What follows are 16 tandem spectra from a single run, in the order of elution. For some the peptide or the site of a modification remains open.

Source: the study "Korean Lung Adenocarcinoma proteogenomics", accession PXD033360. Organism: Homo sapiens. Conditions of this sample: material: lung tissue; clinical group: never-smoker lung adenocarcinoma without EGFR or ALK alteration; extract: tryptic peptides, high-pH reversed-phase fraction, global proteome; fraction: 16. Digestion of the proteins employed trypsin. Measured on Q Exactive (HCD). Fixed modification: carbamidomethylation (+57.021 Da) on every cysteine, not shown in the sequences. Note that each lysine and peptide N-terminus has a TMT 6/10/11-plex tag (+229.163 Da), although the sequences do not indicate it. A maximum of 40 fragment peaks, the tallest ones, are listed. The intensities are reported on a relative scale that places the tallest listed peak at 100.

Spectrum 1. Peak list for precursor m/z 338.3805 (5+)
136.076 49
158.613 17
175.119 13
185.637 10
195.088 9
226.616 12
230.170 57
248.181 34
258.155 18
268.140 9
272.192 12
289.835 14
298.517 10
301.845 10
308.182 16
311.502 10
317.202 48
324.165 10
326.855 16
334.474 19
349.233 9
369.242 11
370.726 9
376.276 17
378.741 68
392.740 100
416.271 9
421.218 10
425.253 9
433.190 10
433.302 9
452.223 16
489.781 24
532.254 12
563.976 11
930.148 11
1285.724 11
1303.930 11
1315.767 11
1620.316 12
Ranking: no confident match

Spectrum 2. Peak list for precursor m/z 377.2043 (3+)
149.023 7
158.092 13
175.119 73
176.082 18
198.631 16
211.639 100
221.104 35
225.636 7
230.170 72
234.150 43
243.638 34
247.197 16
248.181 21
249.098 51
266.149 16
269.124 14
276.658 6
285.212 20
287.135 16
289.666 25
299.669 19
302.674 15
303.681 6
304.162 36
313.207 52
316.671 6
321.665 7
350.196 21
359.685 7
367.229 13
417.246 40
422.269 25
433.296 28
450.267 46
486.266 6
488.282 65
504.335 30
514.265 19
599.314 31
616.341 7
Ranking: {"M(ox)HQAIER": "medium"}
Annotation: 175.12 [y1 +R]; 304.16 [y2 +E]; 417.25 [y3 +I]; 488.28 [y4 +A]; 616.34 [y5 +Q]; 514.27 [b2 +M(ox)H]; 321.67 [b3++ +Q]; 158.09 [y1-NH3]; 287.14 [y2-NH3]; 599.31 [y5-NH3]; 299.67 [y5-H2O++]; 450.27 [b2-CH4SO]; 486.27 [a2]; 230.17 [cleaved tag]

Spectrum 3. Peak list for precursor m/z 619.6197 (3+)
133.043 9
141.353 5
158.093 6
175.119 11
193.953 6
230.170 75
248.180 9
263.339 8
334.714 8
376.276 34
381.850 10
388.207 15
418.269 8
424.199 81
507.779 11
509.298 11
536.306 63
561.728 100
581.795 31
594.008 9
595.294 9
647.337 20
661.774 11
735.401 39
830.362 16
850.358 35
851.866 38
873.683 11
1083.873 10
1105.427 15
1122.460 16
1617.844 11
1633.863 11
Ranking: {"GRECDCDAQCK": "fairly high"}
Mods: only the fixed ones
Precursor mass error: -0.4 ppm
Annotation: 376.28 [y1 +K]; 536.31 [y2 +C]; 735.40 [y4 +AQ]; 424.20 [b5++]; 561.73 [b7++ +CD]; 647.34 [y3-NH3]; 830.36 [b5-NH3]; 1105.43 [b7-NH3]; 133.04 [imm. C(cam)]; 230.17 [cleaved tag]

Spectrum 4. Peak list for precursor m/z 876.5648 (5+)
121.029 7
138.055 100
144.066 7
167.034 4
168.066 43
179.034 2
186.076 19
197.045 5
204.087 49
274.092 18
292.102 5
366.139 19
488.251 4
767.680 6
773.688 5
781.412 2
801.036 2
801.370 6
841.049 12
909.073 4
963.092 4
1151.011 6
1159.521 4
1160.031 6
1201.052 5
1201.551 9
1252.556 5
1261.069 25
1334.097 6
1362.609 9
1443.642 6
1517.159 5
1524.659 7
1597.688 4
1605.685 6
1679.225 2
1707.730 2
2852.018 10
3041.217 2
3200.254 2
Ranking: none found

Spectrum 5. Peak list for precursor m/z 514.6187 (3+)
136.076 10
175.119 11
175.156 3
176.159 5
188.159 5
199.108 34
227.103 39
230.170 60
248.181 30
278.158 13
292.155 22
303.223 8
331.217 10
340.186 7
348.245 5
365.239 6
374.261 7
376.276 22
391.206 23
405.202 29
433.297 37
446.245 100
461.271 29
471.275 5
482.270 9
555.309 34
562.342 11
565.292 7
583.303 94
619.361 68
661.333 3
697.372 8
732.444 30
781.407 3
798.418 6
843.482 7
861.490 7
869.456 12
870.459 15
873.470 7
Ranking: no reliable match

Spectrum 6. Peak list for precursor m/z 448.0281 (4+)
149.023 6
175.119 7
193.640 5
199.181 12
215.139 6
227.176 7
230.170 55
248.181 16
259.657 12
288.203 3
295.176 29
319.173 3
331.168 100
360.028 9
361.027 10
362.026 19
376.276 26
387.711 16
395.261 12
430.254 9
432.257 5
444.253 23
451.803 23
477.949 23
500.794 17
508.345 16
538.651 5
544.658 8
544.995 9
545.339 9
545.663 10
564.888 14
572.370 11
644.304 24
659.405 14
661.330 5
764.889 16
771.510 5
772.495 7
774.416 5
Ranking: {"RCDIIIISGRK": "high"}
Mods: only the fixed ones
Precursor mass error: +1.3 ppm
Annotation: 376.28 [y1 +K]; 395.26 [y5++]; 451.80 [y6++ +I]; 508.35 [y7++ +I]; 564.89 [y8++ +I]; 193.64 [b1++ +R]; 661.33 [b3 +CD]; 331.17 [b3++]; 774.42 [b4 +I]; 387.71 [b4++]; 444.25 [b5++ +I]; 500.79 [b6++ +I]; 572.37 [y3-NH3]; 659.41 [y4-NH3]; 771.51 [y5-H2O]; 772.50 [y5-NH3]; 644.30 [b3-NH3]; 199.18 [int II-CO]; 227.18 [int II]; 230.17 [cleaved tag]

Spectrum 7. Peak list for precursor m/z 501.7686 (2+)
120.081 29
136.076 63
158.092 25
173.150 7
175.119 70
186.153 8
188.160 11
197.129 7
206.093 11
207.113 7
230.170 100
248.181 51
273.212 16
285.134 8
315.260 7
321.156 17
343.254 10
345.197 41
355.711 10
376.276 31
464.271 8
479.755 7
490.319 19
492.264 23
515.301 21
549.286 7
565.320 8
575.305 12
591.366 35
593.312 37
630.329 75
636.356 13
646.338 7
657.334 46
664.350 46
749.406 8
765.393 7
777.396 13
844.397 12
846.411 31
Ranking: no peptide assigned

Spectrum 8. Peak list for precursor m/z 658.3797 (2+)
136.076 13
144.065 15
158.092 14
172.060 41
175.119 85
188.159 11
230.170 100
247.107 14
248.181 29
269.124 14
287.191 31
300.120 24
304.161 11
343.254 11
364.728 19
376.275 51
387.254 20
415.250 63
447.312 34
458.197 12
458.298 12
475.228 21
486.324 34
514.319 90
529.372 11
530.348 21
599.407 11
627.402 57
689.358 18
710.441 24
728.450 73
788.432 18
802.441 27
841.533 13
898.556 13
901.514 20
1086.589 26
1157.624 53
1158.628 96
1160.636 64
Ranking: unidentified

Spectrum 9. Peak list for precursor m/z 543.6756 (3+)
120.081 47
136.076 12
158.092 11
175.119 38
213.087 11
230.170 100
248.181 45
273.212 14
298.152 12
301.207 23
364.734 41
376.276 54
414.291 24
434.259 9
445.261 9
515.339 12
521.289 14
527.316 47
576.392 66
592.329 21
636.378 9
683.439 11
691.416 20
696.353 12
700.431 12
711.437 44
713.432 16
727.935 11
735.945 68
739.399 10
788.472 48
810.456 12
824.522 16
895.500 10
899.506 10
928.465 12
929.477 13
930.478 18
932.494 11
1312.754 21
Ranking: {"AITGRIPDSLK": "high"}
Mods: only the fixed ones
Precursor mass error: +1.4 ppm
Annotation: 376.28 [y1 +K]; 576.39 [y3 +SL]; 691.42 [y4 +D]; 788.47 [y5 +P]; 301.21 [b1 +A]; 414.29 [b2 +I]; 515.34 [b3 +T]; 364.73 [b5++ +GR]; 527.32 [b8++ +IPD]; 711.44 [b5-NH3]; 824.52 [b6-NH3]; 273.21 [a1]; 213.09 [int PD]; 230.17 [cleaved tag]

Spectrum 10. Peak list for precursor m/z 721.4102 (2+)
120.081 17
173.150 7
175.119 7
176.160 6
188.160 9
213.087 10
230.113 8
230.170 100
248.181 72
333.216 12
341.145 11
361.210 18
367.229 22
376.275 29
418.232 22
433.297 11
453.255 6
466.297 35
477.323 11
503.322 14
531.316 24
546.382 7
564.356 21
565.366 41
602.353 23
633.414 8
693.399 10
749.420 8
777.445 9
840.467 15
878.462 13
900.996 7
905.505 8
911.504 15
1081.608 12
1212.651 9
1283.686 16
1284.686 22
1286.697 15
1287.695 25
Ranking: {"MGLAFESTK": "high"}
Mods: only the fixed ones
Precursor mass error: +0.4 ppm
Annotation: 376.28 [y1 +K]; 477.32 [y2 +T]; 564.36 [y3 +S]; 693.40 [y4 +E]; 840.47 [y5 +F]; 911.50 [y6 +A]; 1081.61 [y8 +GL]; 361.21 [b1 +M]; 418.23 [b2 +G]; 531.32 [b3 +L]; 602.35 [b4 +A]; 749.42 [b5 +F]; 878.46 [b6 +E]; 333.22 [a1]; 503.32 [a3]; 120.08 [imm. F]; 230.17 [cleaved tag]

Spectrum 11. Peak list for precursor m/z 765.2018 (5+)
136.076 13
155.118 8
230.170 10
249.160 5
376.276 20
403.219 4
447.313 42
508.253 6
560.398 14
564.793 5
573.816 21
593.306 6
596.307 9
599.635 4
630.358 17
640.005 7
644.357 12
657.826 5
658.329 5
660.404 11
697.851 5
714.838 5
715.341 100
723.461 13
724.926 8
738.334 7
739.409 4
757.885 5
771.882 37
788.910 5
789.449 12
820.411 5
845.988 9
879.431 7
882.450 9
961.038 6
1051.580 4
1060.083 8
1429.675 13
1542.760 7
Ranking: {"RWM(ox)EACLGEDLPPTTELEEGLRNGVYLAK": "fairly high"}
Mods: oxidation on M3
Precursor mass error: +5.0 ppm
Annotation: 376.28 [y1 +K]; 447.31 [y2 +A]; 560.40 [y3 +L]; 723.46 [y4 +Y]; 660.40 [y10++]; 724.93 [y11++ +E]; 789.45 [y12++ +E]; 845.99 [y13++ +L]; 961.04 [y15++ +TE]; 1060.08 [y17++ +PT]; 739.41 [y18+++ +P]; 1051.58 [y17-NH3++]; 1429.68 [b10-CH4SO]; 738.33 [b10-H2O++]; 1542.76 [b11-CH4SO]; 136.08 [imm. Y]; 230.17 [cleaved tag]

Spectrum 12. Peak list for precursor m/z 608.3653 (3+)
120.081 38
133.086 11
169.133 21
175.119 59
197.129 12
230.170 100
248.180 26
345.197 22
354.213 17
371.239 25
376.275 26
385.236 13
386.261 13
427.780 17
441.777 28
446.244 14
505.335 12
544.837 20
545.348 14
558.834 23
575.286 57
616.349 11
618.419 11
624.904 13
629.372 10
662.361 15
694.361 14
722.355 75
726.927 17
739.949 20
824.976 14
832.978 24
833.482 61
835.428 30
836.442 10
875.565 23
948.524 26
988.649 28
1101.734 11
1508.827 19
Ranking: {"DTEFILFKPVR": "high"}
Mods: only the fixed ones
Precursor mass error: -1.0 ppm
Annotation: 175.12 [y1 +R]; 371.24 [y3 +PV]; 875.57 [y5 +FK]; 988.65 [y6 +L]; 1101.73 [y7 +I]; 624.90 [y8++ +F]; 739.95 [y10++ +TE]; 345.20 [b1 +D]; 446.24 [b2 +T]; 575.29 [b3 +E]; 722.36 [b4 +F]; 948.52 [b6 +IL]; 726.93 [b8++ +FK]; 354.21 [y3-NH3]; 694.36 [a4]; 169.13 [int PV-CO]; 197.13 [int PV]; 505.34 [int FK]; 618.42 [int LFK]; 120.08 [imm. F]; 230.17 [cleaved tag]

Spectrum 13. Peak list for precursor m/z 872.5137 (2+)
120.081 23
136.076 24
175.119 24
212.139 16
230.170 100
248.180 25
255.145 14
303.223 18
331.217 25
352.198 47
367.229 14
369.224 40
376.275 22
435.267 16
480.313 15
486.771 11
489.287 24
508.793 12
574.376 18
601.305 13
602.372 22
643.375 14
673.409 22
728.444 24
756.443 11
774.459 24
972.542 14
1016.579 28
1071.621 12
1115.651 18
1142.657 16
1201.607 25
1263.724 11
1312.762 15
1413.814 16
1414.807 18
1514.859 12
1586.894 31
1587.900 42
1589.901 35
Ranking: {"TTGIATIEVFLPPR": "high"}
Mods: only the fixed ones
Precursor mass error: -0.3 ppm
Annotation: 175.12 [y1 +R]; 369.22 [y3 +PP]; 728.44 [y6 +VFL]; 1071.62 [y9 +TIE]; 1142.66 [y10 +A]; 1312.76 [y12 +GI]; 1413.81 [y13 +T]; 331.22 [b1 +T]; 489.29 [b3 +TG]; 602.37 [b4 +I]; 673.41 [b5 +A]; 774.46 [b6 +T]; 1016.58 [b8 +IE]; 1115.65 [b9 +V]; 255.15 [y2-NH3]; 352.20 [y3-NH3]; 756.44 [b6-H2O]; 303.22 [a1]; 574.38 [a4]; 120.08 [imm. F]; 230.17 [cleaved tag]; 1414.81 [y13 isotope]

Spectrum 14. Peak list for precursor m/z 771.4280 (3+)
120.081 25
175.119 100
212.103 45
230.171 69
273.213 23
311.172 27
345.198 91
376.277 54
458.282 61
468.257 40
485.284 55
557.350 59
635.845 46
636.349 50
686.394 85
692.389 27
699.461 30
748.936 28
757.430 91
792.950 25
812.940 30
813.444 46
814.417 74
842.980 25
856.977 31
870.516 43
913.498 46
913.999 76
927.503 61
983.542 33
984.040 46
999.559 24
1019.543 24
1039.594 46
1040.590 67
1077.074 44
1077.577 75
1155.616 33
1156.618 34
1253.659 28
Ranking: none found

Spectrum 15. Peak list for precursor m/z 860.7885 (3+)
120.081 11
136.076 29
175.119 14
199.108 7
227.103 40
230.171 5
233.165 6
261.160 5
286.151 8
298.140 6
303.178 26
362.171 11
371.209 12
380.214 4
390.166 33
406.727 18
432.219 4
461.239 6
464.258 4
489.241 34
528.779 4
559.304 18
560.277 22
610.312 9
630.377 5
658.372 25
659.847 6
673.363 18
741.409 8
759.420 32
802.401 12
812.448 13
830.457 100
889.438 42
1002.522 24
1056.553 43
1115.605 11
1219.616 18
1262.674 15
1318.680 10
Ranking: {"SNQVTAPEYVFLISELAGEQR": "high"}
Mods: only the fixed ones
Precursor mass error: +0.1 ppm
Annotation: 175.12 [y1 +R]; 303.18 [y2 +Q]; 432.22 [y3 +E]; 489.24 [y4 +G]; 560.28 [y5 +A]; 673.36 [y6 +L]; 802.40 [y7 +E]; 889.44 [y8 +S]; 1002.52 [y9 +I]; 1115.61 [y10 +L]; 1262.67 [y11 +F]; 559.30 [b3 +SNQ]; 658.37 [b4 +V]; 759.42 [b5 +T]; 830.46 [b6 +A]; 1056.55 [b8 +PE]; 1219.62 [b9 +Y]; 1318.68 [b10 +V]; 286.15 [y2-NH3]; 741.41 [b5-H2O]; 812.45 [b6-H2O]; 630.38 [a4]; 199.11 [int PE-CO]; 227.10 [int PE]; 233.17 [int FL-CO]; 261.16 [int FL]; 298.14 [int APE]; 390.17 [int PEY]; 120.08 [imm. F]; 136.08 [imm. Y]; 230.17 [cleaved tag]

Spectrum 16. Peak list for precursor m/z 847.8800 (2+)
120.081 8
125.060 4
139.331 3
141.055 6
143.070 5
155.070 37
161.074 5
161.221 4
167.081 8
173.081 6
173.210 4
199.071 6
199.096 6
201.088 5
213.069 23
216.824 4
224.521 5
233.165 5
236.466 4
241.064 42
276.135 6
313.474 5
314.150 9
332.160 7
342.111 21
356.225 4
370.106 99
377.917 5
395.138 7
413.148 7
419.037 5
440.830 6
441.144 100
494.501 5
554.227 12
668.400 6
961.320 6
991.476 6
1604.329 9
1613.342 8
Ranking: unknown